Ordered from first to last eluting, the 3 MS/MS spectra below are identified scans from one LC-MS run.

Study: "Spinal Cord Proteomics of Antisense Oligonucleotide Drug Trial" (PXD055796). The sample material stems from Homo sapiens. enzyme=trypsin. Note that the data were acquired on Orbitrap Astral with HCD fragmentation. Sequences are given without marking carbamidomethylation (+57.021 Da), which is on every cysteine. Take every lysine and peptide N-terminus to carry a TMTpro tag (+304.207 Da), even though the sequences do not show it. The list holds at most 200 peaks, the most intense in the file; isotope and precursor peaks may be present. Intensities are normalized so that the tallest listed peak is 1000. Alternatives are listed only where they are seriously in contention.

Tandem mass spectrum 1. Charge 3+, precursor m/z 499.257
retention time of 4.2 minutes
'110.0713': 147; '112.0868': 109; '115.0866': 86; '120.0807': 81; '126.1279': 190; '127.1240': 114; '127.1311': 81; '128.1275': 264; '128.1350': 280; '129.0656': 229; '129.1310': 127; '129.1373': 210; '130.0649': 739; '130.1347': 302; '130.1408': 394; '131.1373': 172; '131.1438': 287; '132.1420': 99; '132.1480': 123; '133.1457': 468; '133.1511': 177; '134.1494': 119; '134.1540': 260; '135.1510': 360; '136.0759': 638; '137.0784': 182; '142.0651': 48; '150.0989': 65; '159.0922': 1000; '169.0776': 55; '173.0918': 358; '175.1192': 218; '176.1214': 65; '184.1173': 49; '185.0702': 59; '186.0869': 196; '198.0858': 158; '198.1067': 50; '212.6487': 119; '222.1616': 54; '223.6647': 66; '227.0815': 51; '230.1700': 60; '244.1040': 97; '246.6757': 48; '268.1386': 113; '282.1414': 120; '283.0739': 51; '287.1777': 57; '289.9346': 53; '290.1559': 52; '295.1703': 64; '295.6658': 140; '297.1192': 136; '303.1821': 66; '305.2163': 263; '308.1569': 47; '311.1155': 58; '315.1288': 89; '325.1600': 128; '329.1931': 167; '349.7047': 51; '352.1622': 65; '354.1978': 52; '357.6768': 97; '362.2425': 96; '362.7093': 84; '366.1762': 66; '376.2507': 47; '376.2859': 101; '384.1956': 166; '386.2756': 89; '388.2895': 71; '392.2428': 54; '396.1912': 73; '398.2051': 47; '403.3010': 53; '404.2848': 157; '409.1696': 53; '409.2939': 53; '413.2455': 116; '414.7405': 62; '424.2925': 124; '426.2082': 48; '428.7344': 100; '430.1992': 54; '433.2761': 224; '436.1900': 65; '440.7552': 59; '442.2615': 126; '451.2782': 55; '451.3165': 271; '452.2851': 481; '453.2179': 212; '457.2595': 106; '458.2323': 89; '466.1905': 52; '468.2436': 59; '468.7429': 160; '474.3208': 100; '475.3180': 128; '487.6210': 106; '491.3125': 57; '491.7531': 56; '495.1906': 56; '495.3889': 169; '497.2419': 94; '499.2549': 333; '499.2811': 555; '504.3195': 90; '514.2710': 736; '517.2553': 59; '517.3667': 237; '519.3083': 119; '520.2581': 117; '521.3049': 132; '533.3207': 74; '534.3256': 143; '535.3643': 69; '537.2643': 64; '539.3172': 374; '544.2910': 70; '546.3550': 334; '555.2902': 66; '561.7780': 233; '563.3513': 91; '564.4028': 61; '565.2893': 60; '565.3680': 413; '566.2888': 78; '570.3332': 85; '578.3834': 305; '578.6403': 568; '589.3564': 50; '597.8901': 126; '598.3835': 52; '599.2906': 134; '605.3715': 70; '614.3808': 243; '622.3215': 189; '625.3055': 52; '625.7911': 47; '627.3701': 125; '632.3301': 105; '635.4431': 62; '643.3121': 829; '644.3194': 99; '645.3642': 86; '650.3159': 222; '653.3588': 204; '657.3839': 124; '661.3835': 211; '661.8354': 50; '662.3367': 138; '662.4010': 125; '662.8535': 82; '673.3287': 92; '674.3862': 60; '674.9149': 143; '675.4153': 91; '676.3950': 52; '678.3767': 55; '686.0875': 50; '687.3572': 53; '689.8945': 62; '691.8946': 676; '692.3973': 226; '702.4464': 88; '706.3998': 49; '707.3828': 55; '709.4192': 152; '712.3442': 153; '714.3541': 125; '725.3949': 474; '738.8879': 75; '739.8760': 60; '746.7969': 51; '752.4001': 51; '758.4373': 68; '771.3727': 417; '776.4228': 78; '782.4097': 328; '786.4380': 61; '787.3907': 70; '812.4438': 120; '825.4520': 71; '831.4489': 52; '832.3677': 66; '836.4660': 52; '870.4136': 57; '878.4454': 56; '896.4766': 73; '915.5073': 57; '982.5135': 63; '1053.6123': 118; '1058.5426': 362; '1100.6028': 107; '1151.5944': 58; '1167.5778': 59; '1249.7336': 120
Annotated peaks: {"112.0868": "immonium R-NH3", "120.0807": "immonium F", "126.1279": "reporter", "127.1240": "reporter", "127.1311": "reporter", "128.1275": "reporter", "128.1350": "reporter", "129.1310": "reporter", "129.1373": "reporter", "130.1347": "reporter", "130.1408": "reporter", "131.1373": "reporter", "131.1438": "reporter", "132.1420": "reporter", "132.1480": "reporter", "133.1457": "reporter", "133.1511": "reporter", "134.1494": "reporter", "134.1540": "reporter", "135.1510": "reporter", "159.0922": "immonium W", "173.0918": "y2", "297.1192": "internal EGQ-H2O", "305.2163": "cleaved tag", "315.1288": "internal EGQ", "329.1931": "y3", "357.6768": "y7(2+)", "424.2925": "a1", "452.2851": "b1", "457.2595": "y4", "497.2419": "y5-NH3", "499.2549": "parent(3+)", "514.2710": "y5", "521.3049": "b2-H2O", "539.3172": "b2", "625.3055": "y6-H2O", "643.3121": "y6", "644.3194": "y6+i", "662.3367": "b9(2+)", "707.3828": "b3-H2O", "714.3541": "y7", "725.3949": "b3", "771.3727": "y8", "782.4097": "b4", "1167.5778": "b8"}
Candidate: FSWGAEGQRPG
Confidence: firm
Explained intensity: 38% | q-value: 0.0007 | Species: Homo sapiens | Neutral mass: 1494.749 Da

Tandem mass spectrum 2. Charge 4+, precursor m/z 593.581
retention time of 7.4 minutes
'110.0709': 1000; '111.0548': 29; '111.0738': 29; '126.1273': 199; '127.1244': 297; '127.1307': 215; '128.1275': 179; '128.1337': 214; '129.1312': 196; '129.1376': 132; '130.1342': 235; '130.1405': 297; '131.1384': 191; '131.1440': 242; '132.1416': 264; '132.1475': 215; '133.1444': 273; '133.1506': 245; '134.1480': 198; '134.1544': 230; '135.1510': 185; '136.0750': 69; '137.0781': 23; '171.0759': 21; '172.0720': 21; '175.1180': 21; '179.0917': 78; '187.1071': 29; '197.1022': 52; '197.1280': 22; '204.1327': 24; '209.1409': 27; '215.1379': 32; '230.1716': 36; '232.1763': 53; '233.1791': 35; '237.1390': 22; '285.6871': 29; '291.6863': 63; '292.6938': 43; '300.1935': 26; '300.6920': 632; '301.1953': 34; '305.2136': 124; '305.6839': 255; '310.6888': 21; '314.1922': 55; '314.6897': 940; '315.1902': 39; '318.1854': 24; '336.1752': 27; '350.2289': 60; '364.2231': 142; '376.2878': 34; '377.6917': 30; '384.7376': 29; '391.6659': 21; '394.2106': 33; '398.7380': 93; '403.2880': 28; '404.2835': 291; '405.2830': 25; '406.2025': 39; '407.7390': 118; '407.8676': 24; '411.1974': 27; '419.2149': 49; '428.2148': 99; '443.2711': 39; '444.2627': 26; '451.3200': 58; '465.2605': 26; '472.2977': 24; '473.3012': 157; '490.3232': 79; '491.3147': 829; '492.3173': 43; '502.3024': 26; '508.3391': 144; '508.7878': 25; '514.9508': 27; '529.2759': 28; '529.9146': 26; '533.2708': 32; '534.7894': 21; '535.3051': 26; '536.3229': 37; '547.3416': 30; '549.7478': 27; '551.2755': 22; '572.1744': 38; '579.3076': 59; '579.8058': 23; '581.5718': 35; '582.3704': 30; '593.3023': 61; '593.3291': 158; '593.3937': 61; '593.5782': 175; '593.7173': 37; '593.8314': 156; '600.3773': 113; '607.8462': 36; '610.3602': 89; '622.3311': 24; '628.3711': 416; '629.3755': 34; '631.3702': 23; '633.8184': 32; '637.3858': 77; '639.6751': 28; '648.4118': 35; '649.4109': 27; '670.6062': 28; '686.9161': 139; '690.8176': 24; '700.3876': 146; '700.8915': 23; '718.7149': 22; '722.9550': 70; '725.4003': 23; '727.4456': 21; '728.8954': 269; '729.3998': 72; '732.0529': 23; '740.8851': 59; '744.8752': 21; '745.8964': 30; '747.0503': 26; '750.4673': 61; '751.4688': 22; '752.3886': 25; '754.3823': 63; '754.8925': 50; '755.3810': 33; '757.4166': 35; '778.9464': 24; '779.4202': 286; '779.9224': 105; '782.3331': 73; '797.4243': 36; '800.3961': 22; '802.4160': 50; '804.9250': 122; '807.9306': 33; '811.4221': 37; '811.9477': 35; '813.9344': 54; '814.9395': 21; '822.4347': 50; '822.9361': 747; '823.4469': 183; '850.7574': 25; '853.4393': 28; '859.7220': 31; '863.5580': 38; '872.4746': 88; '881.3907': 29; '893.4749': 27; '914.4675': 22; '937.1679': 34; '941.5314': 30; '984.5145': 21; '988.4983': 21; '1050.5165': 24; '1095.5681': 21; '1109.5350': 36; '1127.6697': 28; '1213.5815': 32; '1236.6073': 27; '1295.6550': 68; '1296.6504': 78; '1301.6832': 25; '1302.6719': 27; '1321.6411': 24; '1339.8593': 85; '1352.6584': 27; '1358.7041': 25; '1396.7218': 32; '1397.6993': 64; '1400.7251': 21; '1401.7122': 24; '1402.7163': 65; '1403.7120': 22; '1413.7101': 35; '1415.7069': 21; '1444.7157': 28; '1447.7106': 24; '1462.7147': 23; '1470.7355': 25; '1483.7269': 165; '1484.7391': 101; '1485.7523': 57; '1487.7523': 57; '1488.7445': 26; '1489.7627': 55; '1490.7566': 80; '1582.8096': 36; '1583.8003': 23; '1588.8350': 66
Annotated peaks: {"110.0709": "immonium H", "111.0738": "immonium H+i", "126.1273": "reporter", "127.1244": "reporter", "127.1307": "reporter", "128.1275": "reporter", "128.1337": "reporter", "129.1312": "reporter", "129.1376": "reporter", "130.1342": "reporter", "130.1405": "reporter", "131.1384": "reporter", "131.1440": "reporter", "132.1416": "reporter", "132.1475": "reporter", "133.1444": "reporter", "133.1506": "reporter", "134.1480": "reporter", "134.1544": "reporter", "135.1510": "reporter", "172.0720": "internal GGG", "187.1071": "internal VS", "305.2136": "cleaved tag", "305.6839": "b3-H2O(2+)", "314.6897": "b3(2+)", "315.1902": "b3(2+)+i", "364.2231": "b4(2+)", "376.2878": "a1", "398.7380": "b5-H2O(2+)", "404.2835": "b1", "405.2830": "b1+i", "407.7390": "b5(2+)", "411.1974": "internal SHVS", "451.3200": "y1", "473.3012": "b2-H2O", "491.3147": "b2", "492.3173": "b2+i", "508.3391": "y2", "534.7894": "b9-H2O(2+)", "579.3076": "b10(2+)", "579.8058": "b10(2+)+i", "593.5782": "parent(4+)", "593.8314": "parent(4+)+i", "600.3773": "a3", "607.8462": "y8(2+)", "610.3602": "b3-H2O", "628.3711": "b3", "629.3755": "b3+i", "637.3858": "y3", "700.3876": "y11(2+)", "700.8915": "y11(2+)+i", "727.4456": "b4", "728.8954": "y12(2+)", "729.3998": "y12(2+)+i", "750.4673": "y4", "751.4688": "y4+i", "779.4202": "y13(2+)", "779.9224": "y13(2+)+i", "802.4160": "b14-H2O(2+)", "811.4221": "b14(2+)", "813.9344": "y14-H2O(2+)", "822.9361": "y14(2+)", "863.5580": "y5", "872.4746": "y15(2+)", "984.5145": "y17(2+)", "1127.6697": "y7", "1490.7566": "b13-H2O"}
Candidate: VSHVSTGGGASLELLEGK with a sodium ion in place of a proton (+21.982 Da) (unlocalised)
Confidence: good
Neutral mass: 2370.295 Da

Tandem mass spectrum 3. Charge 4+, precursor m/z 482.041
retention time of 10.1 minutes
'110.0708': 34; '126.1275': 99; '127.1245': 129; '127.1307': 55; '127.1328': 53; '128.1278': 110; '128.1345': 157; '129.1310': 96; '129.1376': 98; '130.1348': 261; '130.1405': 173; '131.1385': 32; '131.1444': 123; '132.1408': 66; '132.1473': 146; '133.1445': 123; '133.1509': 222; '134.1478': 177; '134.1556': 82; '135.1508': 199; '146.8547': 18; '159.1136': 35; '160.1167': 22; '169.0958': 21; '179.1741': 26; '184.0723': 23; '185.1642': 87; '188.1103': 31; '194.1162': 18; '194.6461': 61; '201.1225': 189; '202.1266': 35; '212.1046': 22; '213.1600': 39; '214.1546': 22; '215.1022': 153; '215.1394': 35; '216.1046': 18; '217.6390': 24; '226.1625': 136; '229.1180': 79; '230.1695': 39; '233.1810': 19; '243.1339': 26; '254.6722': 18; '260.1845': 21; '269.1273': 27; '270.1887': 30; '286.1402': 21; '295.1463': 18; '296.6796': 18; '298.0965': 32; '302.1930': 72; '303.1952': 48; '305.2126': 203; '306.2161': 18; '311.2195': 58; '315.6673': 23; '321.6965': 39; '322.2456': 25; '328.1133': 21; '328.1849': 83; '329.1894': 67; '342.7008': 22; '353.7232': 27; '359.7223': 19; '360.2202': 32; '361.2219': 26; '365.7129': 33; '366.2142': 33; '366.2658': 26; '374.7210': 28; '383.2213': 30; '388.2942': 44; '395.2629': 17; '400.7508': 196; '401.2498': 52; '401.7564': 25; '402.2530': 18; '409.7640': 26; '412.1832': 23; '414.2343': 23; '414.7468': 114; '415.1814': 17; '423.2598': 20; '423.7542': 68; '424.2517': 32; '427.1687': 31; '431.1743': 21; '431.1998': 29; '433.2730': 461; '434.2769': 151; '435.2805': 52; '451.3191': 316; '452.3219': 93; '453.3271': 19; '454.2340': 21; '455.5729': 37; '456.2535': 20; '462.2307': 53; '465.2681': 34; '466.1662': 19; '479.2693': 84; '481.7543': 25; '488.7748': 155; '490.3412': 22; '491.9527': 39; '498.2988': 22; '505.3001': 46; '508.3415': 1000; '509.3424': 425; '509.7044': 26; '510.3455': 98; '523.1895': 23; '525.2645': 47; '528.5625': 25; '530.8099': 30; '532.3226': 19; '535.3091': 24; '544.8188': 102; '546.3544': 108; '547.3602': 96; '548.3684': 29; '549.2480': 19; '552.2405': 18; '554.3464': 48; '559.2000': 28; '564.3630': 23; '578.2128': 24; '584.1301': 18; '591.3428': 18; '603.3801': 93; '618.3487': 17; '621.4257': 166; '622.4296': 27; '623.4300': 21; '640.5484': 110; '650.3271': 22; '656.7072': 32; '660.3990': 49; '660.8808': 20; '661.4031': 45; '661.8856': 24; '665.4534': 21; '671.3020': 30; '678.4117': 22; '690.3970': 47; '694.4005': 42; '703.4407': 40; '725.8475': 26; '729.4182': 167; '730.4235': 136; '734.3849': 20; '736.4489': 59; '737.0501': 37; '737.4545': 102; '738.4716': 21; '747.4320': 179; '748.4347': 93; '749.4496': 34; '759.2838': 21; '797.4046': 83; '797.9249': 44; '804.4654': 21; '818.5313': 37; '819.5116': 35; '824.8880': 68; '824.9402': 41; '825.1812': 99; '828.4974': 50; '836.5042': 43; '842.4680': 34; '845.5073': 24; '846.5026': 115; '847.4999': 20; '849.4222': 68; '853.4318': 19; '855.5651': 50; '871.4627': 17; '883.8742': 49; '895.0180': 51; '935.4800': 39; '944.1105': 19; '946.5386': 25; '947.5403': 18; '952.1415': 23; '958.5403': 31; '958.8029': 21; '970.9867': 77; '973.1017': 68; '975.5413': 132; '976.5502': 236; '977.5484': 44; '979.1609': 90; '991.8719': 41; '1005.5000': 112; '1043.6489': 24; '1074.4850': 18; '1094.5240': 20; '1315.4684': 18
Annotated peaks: {"126.1275": "reporter", "127.1245": "reporter", "127.1307": "reporter", "127.1328": "reporter", "128.1278": "reporter", "128.1345": "reporter", "129.1310": "reporter", "129.1376": "reporter", "130.1348": "reporter", "130.1405": "reporter", "131.1385": "reporter", "131.1444": "reporter", "132.1408": "reporter", "132.1473": "reporter", "133.1445": "reporter", "133.1509": "reporter", "134.1478": "reporter", "134.1556": "reporter", "135.1508": "reporter", "226.1625": "y1(2+)", "254.6722": "y2(2+)", "286.1402": "internal DIG", "305.2126": "cleaved tag", "306.2161": "cleaved tag+i", "311.2195": "y3(2+)", "328.1849": "internal LVD", "359.7223": "y4-H2O(2+)", "360.2202": "y4-NH3(2+)", "433.2730": "b1", "434.2769": "b1+i", "435.2805": "b1+2i", "451.3191": "y1", "452.3219": "y1+i", "453.3271": "y1+2i", "508.3415": "y2", "509.3424": "y2+i", "510.3455": "y2+2i", "530.8099": "y7-NH3(2+)", "546.3544": "b2", "547.3602": "b2+i", "548.3684": "b2+2i", "603.3801": "b3", "621.4257": "y3", "622.4296": "y3+i", "623.4300": "y3+2i", "660.3990": "b4", "660.8808": "y10(2+)", "661.4031": "b4+i", "729.4182": "b5-H2O", "730.4235": "b5-H2O+i", "736.4489": "y4", "737.4545": "y4+i", "747.4320": "b5", "748.4347": "b5+i", "828.4974": "b6-H2O", "846.5026": "b6", "847.4999": "b6+i", "975.5413": "b7", "976.5502": "b7+i", "977.5484": "b7+2i"}
Candidate: QLGGSVELVDIGK with an M+2 precursor
Confidence: firm
Explained intensity: 58% | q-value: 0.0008 | Species: Homo sapiens | Neutral mass: 1924.135 Da (M+2 peak)